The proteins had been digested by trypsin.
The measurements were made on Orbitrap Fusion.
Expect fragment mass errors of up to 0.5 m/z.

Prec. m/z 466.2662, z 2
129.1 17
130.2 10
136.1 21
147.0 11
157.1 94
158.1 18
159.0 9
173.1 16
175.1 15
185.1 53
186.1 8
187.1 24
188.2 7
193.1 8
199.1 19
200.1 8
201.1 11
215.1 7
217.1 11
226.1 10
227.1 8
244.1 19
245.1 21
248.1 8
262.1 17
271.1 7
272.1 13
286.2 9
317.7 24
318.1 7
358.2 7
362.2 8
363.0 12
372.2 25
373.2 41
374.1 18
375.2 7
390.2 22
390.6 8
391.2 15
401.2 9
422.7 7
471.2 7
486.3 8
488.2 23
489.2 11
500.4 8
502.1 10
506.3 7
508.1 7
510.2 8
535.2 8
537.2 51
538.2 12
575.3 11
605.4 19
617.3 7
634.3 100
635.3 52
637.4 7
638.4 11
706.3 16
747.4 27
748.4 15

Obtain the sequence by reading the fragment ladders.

Precursor: m/z 466.2662; charge: 2+; neutral mass: 930.518 Da.

Beginning at water plus a proton (19.018), read the y ions from the C-terminus:
y1 147.0: +128.0 = K/Q
y2 262.1: +115.1 = D
y3 390.2: +128.1 = K/Q
y4 537.2: +147.0 = F
y5 634.3: +97.1 = P
y6 747.4: +113.1 = L/I
Intact peptide (MH+) less the final y ion: 184.1 = a gap (could be A + L/I, or P + S, in either order)

Combined: [gap 184.1]LPF(K/Q)D(K/Q). These steps give only the mass of each gap. L = Leu or Ile.

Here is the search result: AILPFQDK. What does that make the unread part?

- AI: calculated 184.121, observed 184.1
Calculated mass 930.517 Da; observed 930.518 Da.

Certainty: 0.99
Interpreted peaks:
m/z 147.0: y1
m/z 262.1: y2
m/z 390.2: y3
m/z 537.2: y4
m/z 634.3: y5
m/z 317.7: y5^2+
m/z 747.4: y6
m/z 185.1: b2
m/z 129.1: y1-18
m/z 244.1: y2-18
m/z 245.1: y2-17
m/z 372.2: y3-18
m/z 373.2: y3-17
m/z 617.3: y5-17
m/z 157.1: a2
m/z 538.2: y4 iso1
m/z 635.3: y5 iso1
m/z 748.4: y6 iso1